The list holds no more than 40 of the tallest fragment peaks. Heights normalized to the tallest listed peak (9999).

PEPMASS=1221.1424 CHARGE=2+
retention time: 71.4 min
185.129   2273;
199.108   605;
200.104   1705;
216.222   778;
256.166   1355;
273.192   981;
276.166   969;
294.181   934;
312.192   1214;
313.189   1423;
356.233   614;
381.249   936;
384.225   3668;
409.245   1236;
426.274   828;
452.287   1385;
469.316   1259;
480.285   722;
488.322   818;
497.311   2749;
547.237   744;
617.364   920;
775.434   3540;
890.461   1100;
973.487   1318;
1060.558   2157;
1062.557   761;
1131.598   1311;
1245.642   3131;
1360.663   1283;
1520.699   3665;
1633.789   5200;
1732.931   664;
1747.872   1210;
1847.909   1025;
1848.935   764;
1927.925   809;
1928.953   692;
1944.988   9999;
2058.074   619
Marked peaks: 276.17 y2 +TR, 488.32 y4 +LV, 617.36 y5 +E, 775.43 y7 +SA, 890.46 y8 +D, 1060.56 y10 +GL, 1131.60 y11 +A, 1245.64 y12 +N, 1360.66 y13 +D, 1520.70 y14 +C[Carbamidomethyl], 1633.79 y15 +I, 1847.91 y17 +TI, 1944.99 y18 +P, 2058.07 y19 +L, 185.13 b2 +AL, 256.17 b3 +A, 384.23 b4 +Q, 497.31 b5 +L, 1927.93 y18-NH3, 480.29 b5-NH3, 469.32 a5, 199.11 internal PT, 200.10 internal AQ, 294.18 internal LPT-H2O, 312.19 internal LPT, 313.19 internal LAQ, 426.27 internal LAQL
Possible peptides:
- ALAQLPTIIC[Carbamidomethyl]DNAGLDSAELVTR: firm, 99%
PTMs: carbamidomethylation on C10; Molecular formula: C104H177N29O36S; Share of listed intensity explained: 82%; Neutral mass: 2440.270 Da; Order taken from the database: A1-L2, T7-I8, G14-L15, S17-A18, L20-V21, T22-R23

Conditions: Digestion of the proteins employed trypsin. Dissociation method: HCD.